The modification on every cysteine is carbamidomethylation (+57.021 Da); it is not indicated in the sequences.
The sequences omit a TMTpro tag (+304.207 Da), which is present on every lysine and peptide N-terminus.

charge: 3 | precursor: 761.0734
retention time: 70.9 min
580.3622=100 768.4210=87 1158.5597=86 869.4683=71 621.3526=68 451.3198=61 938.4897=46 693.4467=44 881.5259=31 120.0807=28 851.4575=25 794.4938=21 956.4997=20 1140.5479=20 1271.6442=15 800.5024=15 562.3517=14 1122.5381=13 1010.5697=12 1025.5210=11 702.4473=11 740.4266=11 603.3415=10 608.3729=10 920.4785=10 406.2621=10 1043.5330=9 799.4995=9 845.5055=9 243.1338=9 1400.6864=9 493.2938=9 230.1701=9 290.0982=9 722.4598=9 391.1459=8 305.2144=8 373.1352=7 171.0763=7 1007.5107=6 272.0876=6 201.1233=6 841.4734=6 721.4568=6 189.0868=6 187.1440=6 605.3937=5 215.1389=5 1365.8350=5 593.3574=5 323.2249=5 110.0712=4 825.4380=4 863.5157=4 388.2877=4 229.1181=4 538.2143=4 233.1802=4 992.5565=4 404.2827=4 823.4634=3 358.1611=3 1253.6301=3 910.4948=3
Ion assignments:
  451.3198 y1 +K
  580.3622 y2 +E
  693.4467 y3 +L
  794.4938 y4 +T
  881.5259 y5 +S
  1010.5697 y6 +E
  406.2621 b1 +T
  493.2938 b2 +S
  621.3526 b3 +Q
  768.4210 b4 +F
  869.4683 b5 +T
  956.4997 b6 +S
  1043.5330 b7 +S
  1158.5597 b8 +D
  1271.6442 b9 +L
  1400.6864 b10 +E
  562.3517 y2-H2O
  863.5157 y5-H2O
  992.5565 y6-H2O
  603.3415 b3-H2O
  851.4575 b5-H2O
  1025.5210 b7-H2O
  1140.5479 b8-H2O
  1253.6301 b9-H2O
  593.3574 a3
  740.4266 a4
  841.4734 a5
  171.0763 int(TS-H2O)
  187.1440 int(TL-CO)
  189.0868 int(TS)
  201.1233 int(DL-CO)
  215.1389 int(TL)
  229.1181 int(DL)
  243.1338 int(LE)
  272.0876 int(SSD-H2O)
  290.0982 int(SSD)
  358.1611 int(DLE)
  391.1459 int(TSSD)
  120.0807 imm(F)
  305.2144 tag ion
Best hit: TSQFTSSDLESTLEK (0.99)
PTMs: only the fixed ones; Theoretical neutral mass: 2280.1982 Da; Precursor mass error: +0.1 ppm; Bond coverage: 14 of 14; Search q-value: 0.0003; Protein: Leucine-rich PPR motif-containing protein, mitochondrial (Lrpprc, Q5SGE0); Species: Rattus norvegicus
Further peaks fit a co-eluting peptide: VGFLPPPGK [z=2] - y3 605.3937, b3 608.3729, y4 702.4473, b4 721.4568, y5 799.4995

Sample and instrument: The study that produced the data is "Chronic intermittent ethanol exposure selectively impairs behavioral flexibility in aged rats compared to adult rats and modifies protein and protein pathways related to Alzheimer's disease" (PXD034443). The sample analysed here came from Rattus norvegicus. Conditions of this sample: material: hippocampus; time: young adult (8 weeks old at start); tmt mix: ethanol gavage and water gavage rats; fraction: 20. The protease here was trypsin. Acquired on Q Exactive HF.